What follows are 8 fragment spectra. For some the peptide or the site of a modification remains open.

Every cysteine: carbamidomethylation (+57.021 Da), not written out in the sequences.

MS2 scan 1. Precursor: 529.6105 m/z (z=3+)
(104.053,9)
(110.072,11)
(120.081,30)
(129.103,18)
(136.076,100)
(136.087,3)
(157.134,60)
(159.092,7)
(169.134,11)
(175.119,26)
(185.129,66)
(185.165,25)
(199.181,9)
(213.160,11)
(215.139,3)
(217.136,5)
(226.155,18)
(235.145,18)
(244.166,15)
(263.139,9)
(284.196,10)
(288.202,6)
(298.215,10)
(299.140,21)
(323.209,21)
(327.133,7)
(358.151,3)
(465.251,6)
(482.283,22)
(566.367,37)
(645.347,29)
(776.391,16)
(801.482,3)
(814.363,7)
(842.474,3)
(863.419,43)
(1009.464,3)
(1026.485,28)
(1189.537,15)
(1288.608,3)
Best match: IAIVYYSMYGHIR selected as M+1, 0.99
Explained peaks:
immonium Y	136.076
b2	185.129
a2	157.134
y7	863.419
y5	645.347
y8	1026.485
y1	175.119
int. IV-CO	185.165
y4	482.283
int. YY-CO	299.140
int. VY-CO	235.145
y6	776.391
y9	1189.537
immonium H	110.072
int. IV	213.160
b3	298.215
int. AIV	284.196
immonium M	104.053
int. VY	263.139
int. YY	327.133
y2	288.202
y4-NH3	465.251
int. YGH	358.151
y10	1288.608
y8-NH3	1009.464

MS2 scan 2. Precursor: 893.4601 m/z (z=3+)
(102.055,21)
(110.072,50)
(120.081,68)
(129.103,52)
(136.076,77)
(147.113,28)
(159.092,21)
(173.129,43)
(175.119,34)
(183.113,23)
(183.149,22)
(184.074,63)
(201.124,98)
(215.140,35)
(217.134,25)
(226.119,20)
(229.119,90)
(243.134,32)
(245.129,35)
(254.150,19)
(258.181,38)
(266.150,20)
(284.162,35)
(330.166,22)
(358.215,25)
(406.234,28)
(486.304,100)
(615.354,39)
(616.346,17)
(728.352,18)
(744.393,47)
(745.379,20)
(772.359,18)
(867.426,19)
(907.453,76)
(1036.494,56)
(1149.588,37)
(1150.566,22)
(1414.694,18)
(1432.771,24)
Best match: LSTVELFTSHEGLLLEYEEPLTR selected as M+2, 0.90
Explained peaks:
y4	486.304
b2	201.124
int. VE	229.119
immonium Y	136.076
y7	907.453
immonium F	120.081
y8	1036.494
immonium H	110.072
y6	744.393
a2	173.129
y5	615.354
y9	1149.588
int. LT	215.140
b3-H2O	284.162
y1	175.119
int. EL	243.134
y12	1432.771
b2-H2O	183.113
int. TVE	330.166
immonium E	102.055

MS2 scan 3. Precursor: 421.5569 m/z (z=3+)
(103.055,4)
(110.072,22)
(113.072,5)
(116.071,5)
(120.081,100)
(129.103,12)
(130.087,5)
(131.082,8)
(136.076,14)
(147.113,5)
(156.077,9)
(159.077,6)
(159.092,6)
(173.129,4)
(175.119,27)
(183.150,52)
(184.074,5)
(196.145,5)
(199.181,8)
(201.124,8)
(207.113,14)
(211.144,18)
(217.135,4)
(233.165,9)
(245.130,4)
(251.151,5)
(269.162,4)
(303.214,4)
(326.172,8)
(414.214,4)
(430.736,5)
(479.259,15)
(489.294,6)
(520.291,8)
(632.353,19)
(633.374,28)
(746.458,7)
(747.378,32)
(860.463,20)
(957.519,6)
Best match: ASFPLDE[Methyl]WKR, 0.90
Explained peaks:
immonium F	120.081
int. PL-CO	183.150
y5	747.378
y1	175.119
y6	860.463
y4	632.353
int. PL	211.144
y7++	479.259
a2	131.082
int. PLD	326.172
y7	957.519
immonium W	159.092
b2	159.077
y3	489.294
y6++	430.736
int. FP-CO	217.135
int. FP	245.130
y2	303.214

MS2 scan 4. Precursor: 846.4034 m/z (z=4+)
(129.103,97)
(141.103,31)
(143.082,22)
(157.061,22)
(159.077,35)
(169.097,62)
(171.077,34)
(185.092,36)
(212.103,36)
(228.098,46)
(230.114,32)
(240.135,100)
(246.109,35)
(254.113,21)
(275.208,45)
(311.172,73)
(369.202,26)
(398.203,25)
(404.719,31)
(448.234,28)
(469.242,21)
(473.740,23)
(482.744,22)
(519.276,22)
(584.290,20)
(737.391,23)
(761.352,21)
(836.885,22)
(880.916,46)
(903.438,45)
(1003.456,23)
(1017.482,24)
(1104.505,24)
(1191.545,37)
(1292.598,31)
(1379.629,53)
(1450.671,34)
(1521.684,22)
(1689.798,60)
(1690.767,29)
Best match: QTKPAAASASSTTSSSSAAPAAASTSSNGPTEEDKK selected as M+1, 0.90
Explained peaks:
int. PAA	240.135
y1-H2O	129.103
int. PAAA	311.172
int. PA	169.097
y17	1689.798
y13	1379.629
y18++	880.916
int. SAS-H2O	228.098
y2	275.208
y8	903.438
y11	1191.545
b2-H2O	212.103
int. AS	159.077
int. SAS	246.109
y14	1450.671
b2	230.114
int. PA-CO	141.103
b9-H2O++	404.719
y12	1292.598
b10-H2O++	448.234
b8-H2O++	369.202
int. PAAAS	398.203
y10	1104.505
y9	1017.482
b8-H2O	737.391
y21++	1003.456
y15	1521.684
y4	519.276
y17-NH3++	836.885
int. AA	143.082
y15++	761.352
int. PAAASA	469.242

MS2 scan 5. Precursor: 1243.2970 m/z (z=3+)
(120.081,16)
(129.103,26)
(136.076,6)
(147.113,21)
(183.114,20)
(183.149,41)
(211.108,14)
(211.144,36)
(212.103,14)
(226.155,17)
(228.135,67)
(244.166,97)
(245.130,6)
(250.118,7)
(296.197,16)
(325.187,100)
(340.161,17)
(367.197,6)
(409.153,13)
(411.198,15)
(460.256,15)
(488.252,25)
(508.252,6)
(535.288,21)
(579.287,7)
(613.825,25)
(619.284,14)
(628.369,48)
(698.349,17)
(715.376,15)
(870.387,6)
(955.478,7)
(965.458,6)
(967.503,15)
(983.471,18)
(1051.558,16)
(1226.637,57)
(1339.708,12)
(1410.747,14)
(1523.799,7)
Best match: LNPLNYMFSSISQEPAPNQAIALPTERDPSSIPK selected as M+2, 0.75; else LNPLNYMFSSISQ[Deamidated]EPAPNQAIALPTERDPSSIPK selected as M+1, 0.10
Deamidation and a 13C precursor both add about 1 Da.
Explained peaks (best match):
b3	325.187
y2	244.166
b2	228.135
y11	1226.637
y6	628.369
int. PL-CO	183.149
int. PL	211.144
y1-H2O	129.103
y11++	613.825
int. PLNY	488.252
y1	147.113
b5-NH3	535.288
b6-NH3	698.349
y2-H2O	226.155
int. PNQ	340.161
immonium F	120.081
y20++	1051.558
int. APNQ	411.198
y18++	967.503
b6	715.376
y13	1410.747
b2-NH3	211.108
int. NP	212.103
int. NYM	409.153
y12	1339.708
int. PAPNQA	579.287
immonium Y	136.076
int. PAPNQ	508.252

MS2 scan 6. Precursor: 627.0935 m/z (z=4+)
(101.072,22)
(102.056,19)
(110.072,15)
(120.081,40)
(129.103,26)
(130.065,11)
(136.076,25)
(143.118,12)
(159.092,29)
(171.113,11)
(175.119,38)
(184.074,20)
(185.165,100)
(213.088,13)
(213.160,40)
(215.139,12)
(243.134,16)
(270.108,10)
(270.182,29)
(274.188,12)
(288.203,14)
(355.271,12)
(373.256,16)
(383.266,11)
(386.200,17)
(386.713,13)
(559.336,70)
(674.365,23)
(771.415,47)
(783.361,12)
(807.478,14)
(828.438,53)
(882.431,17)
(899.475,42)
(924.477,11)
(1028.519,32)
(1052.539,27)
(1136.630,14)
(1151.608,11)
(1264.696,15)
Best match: VIGLVTSHTVEQVLEAGPDWVVR selected as M+1, 0.99
Explained peaks:
a2	185.165
y4	559.336
y7	828.438
y6	771.415
y8	899.475
b2	213.160
y1	175.119
y9	1028.519
immonium W	159.092
b3	270.182
y19-H2O++	1052.539
y5	674.365
immonium Q	101.072
immonium E	102.056
y3	373.256
int. LE	243.134
immonium H	110.072
b12	1264.696
b11	1136.630
b8	807.478
int. PD	213.088
int. LE-CO	215.139
a4	355.271
y2	274.188
int. IG-CO	143.118
b4	383.266
int. IG	171.113
int. GPD	270.108

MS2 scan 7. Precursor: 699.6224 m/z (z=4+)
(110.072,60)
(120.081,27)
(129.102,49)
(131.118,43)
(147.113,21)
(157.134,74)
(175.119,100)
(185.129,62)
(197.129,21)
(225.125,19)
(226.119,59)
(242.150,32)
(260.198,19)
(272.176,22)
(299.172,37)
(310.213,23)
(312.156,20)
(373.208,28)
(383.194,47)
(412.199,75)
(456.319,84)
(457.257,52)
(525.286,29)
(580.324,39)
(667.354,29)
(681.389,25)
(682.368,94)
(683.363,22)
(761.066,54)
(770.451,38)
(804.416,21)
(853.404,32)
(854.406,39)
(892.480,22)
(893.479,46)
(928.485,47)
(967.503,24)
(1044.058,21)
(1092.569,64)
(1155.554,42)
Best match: AIESIPPAEINTRPYPIQHSPPNPR selected as M+1, 0.90
Explained peaks:
y1	175.119
a2	157.134
y19++	1092.569
b2	185.129
immonium H	110.072
y20+++	761.066
b4-H2O	383.194
y5	580.324
y6	667.354
y2	272.176
y18++	1044.058
y7	804.416

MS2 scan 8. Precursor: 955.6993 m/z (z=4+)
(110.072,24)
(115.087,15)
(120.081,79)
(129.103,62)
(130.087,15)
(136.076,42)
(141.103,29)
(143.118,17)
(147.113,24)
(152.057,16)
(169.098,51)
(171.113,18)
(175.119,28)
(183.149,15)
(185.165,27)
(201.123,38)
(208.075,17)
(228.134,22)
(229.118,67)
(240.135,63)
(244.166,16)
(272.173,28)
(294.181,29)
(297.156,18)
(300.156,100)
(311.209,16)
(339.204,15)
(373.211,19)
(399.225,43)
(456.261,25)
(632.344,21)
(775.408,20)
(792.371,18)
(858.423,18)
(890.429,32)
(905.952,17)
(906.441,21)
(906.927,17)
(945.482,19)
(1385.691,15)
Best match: DLAVVDCSPLTLPAAVSCAPVSPHSM[Oxidation]T[Phospho]PSSAFPSPR selected as M+2, 0.40; else DLAVVDCSPLTLPAAVSCAPVS[Phospho]PHSM[Oxidation]TPSSAFPSPR selected as M+2, 0.35; else DLAVVDCSPLTLPAAVSCAPVSPHS[Phospho]M[Oxidation]TPSSAFPSPR selected as M+2, 0.10
Localization is not certain.
Explained peaks (best match):
b3	300.156
immonium F	120.081
b2	229.118
int. PAA	240.135
int. PA	169.098
b4	399.225
a2	201.123
y17-H3PO4++	890.429
int. PA-CO	141.103
y1	175.119
y2	272.173
y4	456.261
immonium H	110.072
y9	945.482
int. AV	171.113
y15-H3PO4++	792.371
int. AV-CO	143.118
int. PAAV	339.204

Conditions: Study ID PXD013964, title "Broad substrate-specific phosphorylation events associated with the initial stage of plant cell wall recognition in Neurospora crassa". Material from Neurospora crassa was analysed. Peptides were produced with trypsin as the protease. Instrument = Q Exactive.